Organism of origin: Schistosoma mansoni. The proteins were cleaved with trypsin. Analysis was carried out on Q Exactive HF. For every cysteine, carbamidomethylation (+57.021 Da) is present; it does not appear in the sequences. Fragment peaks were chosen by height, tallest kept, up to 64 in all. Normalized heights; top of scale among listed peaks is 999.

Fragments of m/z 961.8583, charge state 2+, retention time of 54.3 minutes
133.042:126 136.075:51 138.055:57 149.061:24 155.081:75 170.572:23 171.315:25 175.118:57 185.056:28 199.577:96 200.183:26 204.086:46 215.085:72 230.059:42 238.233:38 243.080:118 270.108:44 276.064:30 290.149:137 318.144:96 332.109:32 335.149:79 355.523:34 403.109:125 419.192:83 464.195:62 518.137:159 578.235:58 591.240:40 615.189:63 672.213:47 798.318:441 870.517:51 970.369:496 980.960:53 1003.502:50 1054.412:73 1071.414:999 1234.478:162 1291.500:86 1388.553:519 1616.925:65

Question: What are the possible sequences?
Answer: CVCDPGYTGDGYNECR
Conf.: 99%
Other possibilities: none found

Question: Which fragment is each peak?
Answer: a1 (133.042), immonium Y (136.075), internal-PG (155.081), y1 (175.118), internal-DPG (270.108), internal-CD (276.064), internal-PGY (318.144), y2 (335.149), internal-PGYT (419.192), y3 (464.195), y4 (578.235), internal-PGYTGD (591.240), y6 (798.318), y8 (970.369), y9 (1071.414), y10 (1234.478), y11 (1291.500), y12 (1388.553)

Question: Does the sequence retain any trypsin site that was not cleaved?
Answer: There are none.

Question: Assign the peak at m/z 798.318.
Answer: m/z 798.318 is labelled y6, which refers to the last 6 residues (GYNECR), charge 1+.

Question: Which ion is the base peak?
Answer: At m/z 1071.414 the ion is y9, which denotes the last 9 residues (TGDGYNECR), charge 1+.